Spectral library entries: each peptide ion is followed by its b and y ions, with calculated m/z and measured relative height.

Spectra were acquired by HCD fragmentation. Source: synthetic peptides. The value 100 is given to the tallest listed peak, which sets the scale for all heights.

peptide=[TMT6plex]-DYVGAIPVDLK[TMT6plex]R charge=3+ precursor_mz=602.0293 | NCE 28
175.119; 16 "y1" / 323.234; 100 "y3 2+" / 345.197; 17 "b1" / 380.748; 4 "y4 2+" / 478.808; 40 "y6 2+" /
508.260; 6 "b2" / 535.350; 5 "y7 2+" / 599.379; 21 "y9 2+" / 607.329; 9 "b3" / 648.914; 10 "y10 2+" /
664.350; 9 "b4" / 730.445; 23 "y11 2+" / 735.387; 33 "b5" / 815.484; 16 "b11 2+" / 848.472; 27 "b6" /
956.609; 14 "y6" / 1159.620; 20 "b9"

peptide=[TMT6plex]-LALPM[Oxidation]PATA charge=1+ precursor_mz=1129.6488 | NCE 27
343.254; 6 "b1" / 359.193; 17 "y4" / 414.291; 24 "b2" / 506.228; 1 "y5" / 527.375; 100 "b3" /
603.281; 43 "y6" / 624.428; 4 "b4" / 716.365; 5 "y7" / 771.464; 29 "b5" / 787.402; 3 "y8" /
939.553; 7 "b7"

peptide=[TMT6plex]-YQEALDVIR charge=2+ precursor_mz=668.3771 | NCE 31
175.119; 40 "y1" / 288.203; 3 "y2" / 387.271; 84 "y3" / 393.234; 19 "b1" / 502.298; 3 "y4" /
521.292; 10 "b2" / 615.382; 3 "y5" / 650.335; 20 "b3" / 686.420; 17 "y6" / 721.372; 15 "b4" /
815.462; 7 "y7" / 834.456; 10 "b5" / 943.521; 17 "y8" / 949.483; 100 "b6" / 1048.551; 31 "b7" /
1161.635; 21 "b8"

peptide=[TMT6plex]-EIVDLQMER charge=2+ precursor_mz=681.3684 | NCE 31
175.119; 78 "y1" / 304.162; 4 "y2" / 359.213; 37 "b1" / 435.202; 2 "y3" / 472.297; 18 "b2" /
571.365; 15 "b3" / 676.345; 93 "y5" / 686.392; 100 "b4" / 791.372; 9 "y6" / 799.476; 15 "b5" /
890.440; 10 "y7" / 927.535; 17 "b6" / 1003.524; 14 "y8" / 1058.575; 5 "b7" / 1187.618; 10 "b8"

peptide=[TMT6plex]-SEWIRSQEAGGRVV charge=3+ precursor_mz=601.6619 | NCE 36
118.086; 18 "y1" / 217.155; 18 "y2" / 317.202; 12 "b1" / 446.245; 55 "b2" / 451.258; 35 "b5 2+" /
487.299; 37 "y5" / 558.336; 78 "y6" / 558.804; 8 "b7 2+" / 586.331; 16 "y11 2+" / 623.325; 55 "b8 2+" /
632.324; 100 "b3" / 658.843; 22 "b9 2+" / 679.370; 55 "y12 2+" / 687.378; 57 "y7" / 715.865; 31 "b11 2+" /
743.892; 20 "y13 2+" / 745.408; 33 "b4" / 815.437; 33 "y8" / 902.469; 41 "y9"

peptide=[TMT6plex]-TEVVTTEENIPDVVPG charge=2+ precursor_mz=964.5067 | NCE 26
173.092; 48 "y2" / 272.160; 10 "y3" / 559.329; 3 "b3" / 583.309; 8 "y6" / 658.397; 11 "b4" /
759.445; 7 "b5" / 860.493; 6 "b6" / 989.535; 9 "b7" / 1118.578; 7 "b8" / 1232.621; 22 "b9" /
1345.705; 100 "b10" / 1656.853; 5 "b13" / 1755.921; 8 "b14"

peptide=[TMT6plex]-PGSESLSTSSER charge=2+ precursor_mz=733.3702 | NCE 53
175.119; 100 "y1" / 304.162; 10 "y2" / 327.223; 2 "b1" / 384.244; 15 "b2" / 391.194; 8 "y3" /
471.276; 23 "b3" / 478.226; 7 "y4" / 579.273; 4 "y5" / 600.319; 40 "b4" / 666.305; 3 "y6" /
687.351; 35 "b5" / 779.389; 2 "y7" / 800.435; 6 "b6" / 866.421; 3 "y8" / 887.467; 3 "b7"

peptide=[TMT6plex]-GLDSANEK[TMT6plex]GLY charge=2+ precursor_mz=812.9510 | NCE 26
287.192; 5 "b1" / 400.276; 11 "b2" / 515.303; 94 "b3" / 602.335; 7 "b4" / 637.361; 35 "b8 2+" /
665.872; 27 "b9 2+" / 673.372; 7 "b5" / 709.445; 27 "y4" / 722.414; 100 "b10 2+" / 787.415; 8 "b6" /
838.487; 7 "y5" / 916.457; 22 "b7" / 952.530; 12 "y6" / 1023.567; 7 "y7" / 1110.599; 85 "y8" /
1225.626; 14 "y9" / 1338.710; 4 "y10"